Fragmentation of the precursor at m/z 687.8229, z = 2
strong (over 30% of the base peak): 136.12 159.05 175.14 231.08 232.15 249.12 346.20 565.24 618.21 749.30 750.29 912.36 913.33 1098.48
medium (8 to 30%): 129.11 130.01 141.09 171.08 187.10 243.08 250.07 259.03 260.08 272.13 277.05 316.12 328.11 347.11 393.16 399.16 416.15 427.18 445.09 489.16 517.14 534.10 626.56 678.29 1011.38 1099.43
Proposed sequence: EFSVYMTK(ac)DGR, 99%
Mass error: +2.0 ppm
Bonds covered: 8 of 10
Protein match: Aspartate aminotransferase, mitochondrial (Got2, P05202)
Location: 397-407
Taxon: Mus musculus
Observed mass: 1373.631 Da
Residues the ladder does not order: E1-F2, S3-V4
Ion assignments: 136.12 [imm Y], 175.14 [y1], 232.15 [y2], 249.12 [a2], 259.03 [b2-H2O], 277.05 [b2], 347.11 [y3], 445.09 [b4-H2O], 517.14 [y4], 618.21 [y5], 749.30 [y6], 750.29 [y6 isotope], 912.36 [y7], 913.33 [y7 isotope], 1011.38 [y8 or b8-NH3], 1098.48 [y9], 1099.43 [y9 isotope]

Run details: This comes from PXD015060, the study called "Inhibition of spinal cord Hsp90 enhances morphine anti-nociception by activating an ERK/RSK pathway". Sample organism: Mus musculus. Sample conditions: material: spinal cord lysate; extract: SDS-PAGE gel slice, in-gel trypsin digest. Analysis was carried out on Orbitrap Fusion Lumos. Low-resolution MS/MS; allow 0.5 m/z on fragment masses.